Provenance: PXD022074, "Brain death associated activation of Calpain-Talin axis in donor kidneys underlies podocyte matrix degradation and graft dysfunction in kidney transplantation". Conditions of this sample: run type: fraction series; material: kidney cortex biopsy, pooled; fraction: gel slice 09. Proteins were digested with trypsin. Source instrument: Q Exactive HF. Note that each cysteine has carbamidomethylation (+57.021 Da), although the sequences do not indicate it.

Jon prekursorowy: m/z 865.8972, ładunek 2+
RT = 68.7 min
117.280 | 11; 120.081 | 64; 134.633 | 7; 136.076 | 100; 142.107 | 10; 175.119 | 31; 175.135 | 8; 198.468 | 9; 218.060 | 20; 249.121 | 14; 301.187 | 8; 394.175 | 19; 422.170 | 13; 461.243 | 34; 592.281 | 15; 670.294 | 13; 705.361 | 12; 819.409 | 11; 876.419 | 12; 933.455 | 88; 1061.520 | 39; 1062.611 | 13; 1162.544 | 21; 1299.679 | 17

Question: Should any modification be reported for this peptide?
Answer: Yep: cyclisation to pyroglutamate on the N-terminus.

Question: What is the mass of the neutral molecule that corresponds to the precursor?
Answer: Take the m/z, subtract 1.00728, multiply what remains by 2, and you get 1729.780 Da.

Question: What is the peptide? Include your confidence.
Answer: (pyro)-QFYFTQGGNLMSQAR
Confidence in the match: 90%

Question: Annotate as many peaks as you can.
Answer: 120.081 = Imm-F; 136.076 = Imm-Y; 175.119 = y(1); 249.121 = int. FT; 394.175 = a(3); 422.170 = b(3); 461.243 = y(4); 592.281 = y(5); 670.294 = b(5); 705.361 = y(6); 819.409 = y(7); 876.419 = y(8); 933.455 = y(9); 1061.520 = y(10); 1162.544 = y(11)